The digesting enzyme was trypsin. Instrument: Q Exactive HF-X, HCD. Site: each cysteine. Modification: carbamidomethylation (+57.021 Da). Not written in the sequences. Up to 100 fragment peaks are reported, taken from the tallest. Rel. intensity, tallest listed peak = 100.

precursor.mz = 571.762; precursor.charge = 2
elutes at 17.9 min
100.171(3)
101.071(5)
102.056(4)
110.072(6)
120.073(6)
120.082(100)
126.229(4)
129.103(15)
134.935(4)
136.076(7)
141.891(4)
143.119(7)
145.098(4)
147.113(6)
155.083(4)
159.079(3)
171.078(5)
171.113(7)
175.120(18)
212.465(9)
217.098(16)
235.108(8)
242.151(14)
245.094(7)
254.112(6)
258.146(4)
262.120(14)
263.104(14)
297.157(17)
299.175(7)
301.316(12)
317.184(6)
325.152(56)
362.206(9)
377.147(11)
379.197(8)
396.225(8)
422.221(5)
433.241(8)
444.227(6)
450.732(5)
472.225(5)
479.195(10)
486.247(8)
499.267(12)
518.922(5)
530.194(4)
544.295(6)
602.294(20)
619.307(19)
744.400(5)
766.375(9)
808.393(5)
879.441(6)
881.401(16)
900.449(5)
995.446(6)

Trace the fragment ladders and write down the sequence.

The precursor appears at m/z 571.762 with charge 2+; its neutral mass is 1141.509 Da.

y ions: C-terminus first, starting mass water plus a proton (19.018):
y1 147.113: +128.095 = K
y3 362.206: +215.093 = a gap, perhaps N + T, or Q + S
y4 433.241: +71.035 = A
y(n) 619.307: +186.066 = a gap, perhaps W, or A + D, or E + G
y(n) 766.375: +147.068 = F
y(n) 881.401: +115.026 = D
y(n) 995.446: +114.045 = N
Last y ion to MH+: 147.07 = F

b ladder from the N-terminus, baseline proton = 1.007:
b2 262.120: +261.113 = a gap, perhaps F + N
b3 377.147: +115.027 = D

Together the steps give FNDF[186.066]A[215.093]K, with each open stretch written as its mass.

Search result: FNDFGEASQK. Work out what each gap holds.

186.066 = GE (calculated 186.064)
215.093 = SQ (calculated 215.091)
The whole peptide comes to 1141.504 Da, against 1141.509 measured.

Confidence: 0.99
What each peak is:
* 101.071 = immonium Q
* 102.056 = immonium E
* 120.082 = immonium F
* 129.103 = y1-H2O
* 147.113 = y1
* 245.094 = b2-NH3
* 258.146 = y2-NH3
* 262.120 = b2
* 362.206 = y3
* 377.147 = b3
* 433.241 = y4
* 619.307 = y6
* 766.375 = y7
* 881.401 = y8
* 995.446 = y9